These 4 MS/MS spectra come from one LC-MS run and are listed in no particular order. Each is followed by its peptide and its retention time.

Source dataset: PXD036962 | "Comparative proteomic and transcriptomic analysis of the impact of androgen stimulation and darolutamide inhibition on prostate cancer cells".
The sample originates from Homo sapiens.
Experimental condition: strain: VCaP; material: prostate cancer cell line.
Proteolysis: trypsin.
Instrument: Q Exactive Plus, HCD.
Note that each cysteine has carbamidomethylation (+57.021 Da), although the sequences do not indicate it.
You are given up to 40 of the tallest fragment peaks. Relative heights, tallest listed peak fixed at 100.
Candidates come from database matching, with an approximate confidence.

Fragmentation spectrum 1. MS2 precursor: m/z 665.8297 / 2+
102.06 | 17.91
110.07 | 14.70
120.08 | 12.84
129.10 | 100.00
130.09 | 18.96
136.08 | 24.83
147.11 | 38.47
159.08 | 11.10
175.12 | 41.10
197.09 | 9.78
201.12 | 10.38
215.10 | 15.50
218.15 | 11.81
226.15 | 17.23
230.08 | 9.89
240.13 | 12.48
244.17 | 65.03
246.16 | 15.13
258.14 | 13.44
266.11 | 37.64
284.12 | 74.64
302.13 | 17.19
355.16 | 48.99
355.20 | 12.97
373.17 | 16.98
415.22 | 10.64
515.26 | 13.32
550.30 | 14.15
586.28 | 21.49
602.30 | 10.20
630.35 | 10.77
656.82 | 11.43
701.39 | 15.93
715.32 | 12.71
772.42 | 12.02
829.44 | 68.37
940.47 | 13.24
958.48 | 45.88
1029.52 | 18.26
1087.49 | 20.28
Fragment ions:
ion	m/z
y1 +K	147.11
y2 +P	244.17
y5 +KEE	630.35
y7 +AA	772.42
y8 +G	829.44
y8++	415.22
y9 +E	958.48
y10 +A	1029.52
y10++	515.26
y12++ +SS	602.30
b2 +[+27.9949]-VS	215.10
b3 +S	302.13
b4 +A	373.17
b11	1087.49
y1-H2O	129.10
y1-NH3	130.09
y2-H2O	226.15
y3-H2O	355.20
y9-H2O	940.47
b2-H2O	197.09
b3-H2O	284.12
b4-H2O	355.16
precursor-H2O++	656.82
int. SA	159.08
int. KE-H2O	240.13
int. KE	258.14
E immonium	102.06
Sequences that fit:
  [+27.9949]-VSSAEGAAKEEPK (confidence 90%)
Recorded at 32.9 min

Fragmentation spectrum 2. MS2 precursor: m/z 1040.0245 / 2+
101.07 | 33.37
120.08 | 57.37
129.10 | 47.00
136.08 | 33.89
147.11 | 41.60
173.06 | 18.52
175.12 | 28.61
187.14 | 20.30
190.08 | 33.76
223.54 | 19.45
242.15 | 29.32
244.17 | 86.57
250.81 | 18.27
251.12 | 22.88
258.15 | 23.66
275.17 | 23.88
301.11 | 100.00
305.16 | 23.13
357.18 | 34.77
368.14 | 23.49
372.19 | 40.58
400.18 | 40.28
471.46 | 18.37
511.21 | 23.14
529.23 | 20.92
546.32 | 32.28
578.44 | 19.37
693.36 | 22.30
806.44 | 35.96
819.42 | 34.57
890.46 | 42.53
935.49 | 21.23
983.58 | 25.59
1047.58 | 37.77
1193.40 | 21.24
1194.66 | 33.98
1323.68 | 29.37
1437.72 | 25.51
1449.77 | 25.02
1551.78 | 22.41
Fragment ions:
ion	m/z
y1 +K	147.11
y2 +Q	275.17
y5 +SAI	546.32
y6 +M[+15.9949]	693.36
y7 +L	806.44
y9 +LQ	1047.58
y10 +F	1194.66
y11 +E	1323.68
y12 +N	1437.72
b2 +N[+0.9840]G	173.06
b3 +Q	301.11
b4 +V	400.18
b5 +E	529.23
y1-H2O	129.10
y2-NH3	258.15
y9-CH4SO	983.58
b5-H2O	511.21
a4	372.19
int. LQ	242.15
int. QVE	357.18
Q immonium	101.07
F immonium	120.08
Sequences that fit:
  N[+0.9840]GQVELNEFLQLM[+15.9949]SAIQK (confidence 98%)
Recorded at 114.9 min

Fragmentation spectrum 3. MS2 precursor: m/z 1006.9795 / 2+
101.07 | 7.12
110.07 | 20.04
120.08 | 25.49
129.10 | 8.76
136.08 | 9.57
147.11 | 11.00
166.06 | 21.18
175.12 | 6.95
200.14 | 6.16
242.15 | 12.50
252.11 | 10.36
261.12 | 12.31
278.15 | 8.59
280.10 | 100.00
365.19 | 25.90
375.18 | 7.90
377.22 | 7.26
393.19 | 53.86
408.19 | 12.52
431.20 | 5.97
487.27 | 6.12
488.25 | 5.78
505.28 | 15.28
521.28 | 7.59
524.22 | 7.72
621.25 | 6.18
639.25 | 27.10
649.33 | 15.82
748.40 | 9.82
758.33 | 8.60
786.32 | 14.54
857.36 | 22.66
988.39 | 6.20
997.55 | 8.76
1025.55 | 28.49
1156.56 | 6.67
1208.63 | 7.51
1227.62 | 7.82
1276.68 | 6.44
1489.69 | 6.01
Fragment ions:
ion	m/z
y1 +K	147.11
y2 +M	278.15
y3 +V	377.22
y4 +Q	505.28
y8	1025.55
y10 +AM	1227.62
b1 +[+27.9949]-H	166.06
b2 +N	280.10
b3 +I	393.19
b4 +M	524.22
b5 +D	639.25
b6 +F	786.32
b7 +A	857.36
b8 +M	988.39
y1-H2O	129.10
y2-NH3	261.12
y4-H2O	487.27
y4-NH3	488.25
y6-NH3	748.40
b3-H2O	375.18
b5-H2O	621.25
a2	252.11
a3	365.19
a6	758.33
int. IQ	242.15
int. PYF	408.19
int. PYFI	521.28
int. PYFIQ	649.33
Q immonium	101.07
H immonium	110.07
F immonium	120.08
Y immonium	136.08
Sequences that fit:
  [+27.9949]-HNIMDFAMPYFIQVMK (confidence 90%)
Recorded at 110.4 min

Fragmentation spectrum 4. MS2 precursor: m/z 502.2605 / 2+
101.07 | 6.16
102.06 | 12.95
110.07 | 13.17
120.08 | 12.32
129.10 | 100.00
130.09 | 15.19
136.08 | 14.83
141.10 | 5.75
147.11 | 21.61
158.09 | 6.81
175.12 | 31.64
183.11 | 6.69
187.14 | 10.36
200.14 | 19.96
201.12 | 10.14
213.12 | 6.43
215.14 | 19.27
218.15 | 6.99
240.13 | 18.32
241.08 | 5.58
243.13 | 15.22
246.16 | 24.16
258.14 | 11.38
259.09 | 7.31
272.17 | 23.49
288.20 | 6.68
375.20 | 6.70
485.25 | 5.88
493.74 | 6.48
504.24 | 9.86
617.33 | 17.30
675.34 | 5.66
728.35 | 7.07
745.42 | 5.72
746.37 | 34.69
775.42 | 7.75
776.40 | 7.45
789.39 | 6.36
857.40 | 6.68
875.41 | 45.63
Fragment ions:
ion	m/z
y1 +R	175.12
y2 +A	246.16
y3 +E	375.20
y4 +E	504.24
y5 +L	617.33
y6 +E	746.37
y7 +E	875.41
b2 +KE	258.14
y1-NH3	158.09
y6-H2O	728.35
y7-H2O	857.40
b2-H2O	240.13
precursor-NH3++	493.74
E immonium	102.06
Sequences that fit:
  KEELEEAR (confidence 99%)
Recorded at 28.4 min